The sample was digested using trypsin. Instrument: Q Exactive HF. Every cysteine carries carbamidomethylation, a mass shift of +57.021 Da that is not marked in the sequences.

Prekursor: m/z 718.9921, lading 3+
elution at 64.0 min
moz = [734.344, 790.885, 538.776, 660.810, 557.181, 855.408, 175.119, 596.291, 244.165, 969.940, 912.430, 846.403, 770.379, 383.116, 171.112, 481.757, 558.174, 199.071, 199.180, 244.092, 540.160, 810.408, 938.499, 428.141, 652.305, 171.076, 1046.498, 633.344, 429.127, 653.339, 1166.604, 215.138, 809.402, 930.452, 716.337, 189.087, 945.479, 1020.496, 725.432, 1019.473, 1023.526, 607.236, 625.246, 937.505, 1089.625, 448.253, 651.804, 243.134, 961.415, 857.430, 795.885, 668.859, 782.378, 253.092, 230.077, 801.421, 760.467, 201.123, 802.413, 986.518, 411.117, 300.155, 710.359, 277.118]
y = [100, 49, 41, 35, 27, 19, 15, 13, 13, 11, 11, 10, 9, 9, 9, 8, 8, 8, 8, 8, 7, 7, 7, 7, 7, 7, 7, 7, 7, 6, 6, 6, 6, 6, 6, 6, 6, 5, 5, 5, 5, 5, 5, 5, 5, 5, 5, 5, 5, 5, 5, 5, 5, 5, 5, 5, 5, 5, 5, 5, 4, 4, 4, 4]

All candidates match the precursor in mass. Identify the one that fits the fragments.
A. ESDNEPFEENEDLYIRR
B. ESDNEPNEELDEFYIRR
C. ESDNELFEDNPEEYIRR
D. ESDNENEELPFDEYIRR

C (ESDNELFEDNPEEYIRR).

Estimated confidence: 99%
Ion assignments:
- y1+, 175.119
- y7++, 481.757
- y8++, 538.776
- y9++, 596.291
- y10++, 660.810
- y11++, 734.344
- y12++, 790.885
- y13++, 855.408
- y14++, 912.430
- y15++, 969.940
- y7-NH3+, 945.479
- y10-H2O++, 651.804
- y12-NH3++, 782.378
- y13-H2O++, 846.403
- b2-H2O+, 199.071
- b4-H2O+, 428.141
- b4-NH3+, 429.127
- b5-H2O+, 557.181
- a2+, 189.087
- int. EL-CO, 215.138
- int. DN, 230.077
- int. EL, 243.134
- int. NE, 244.092
- int. FE, 277.118
- y10-H2O++ M+1, 652.305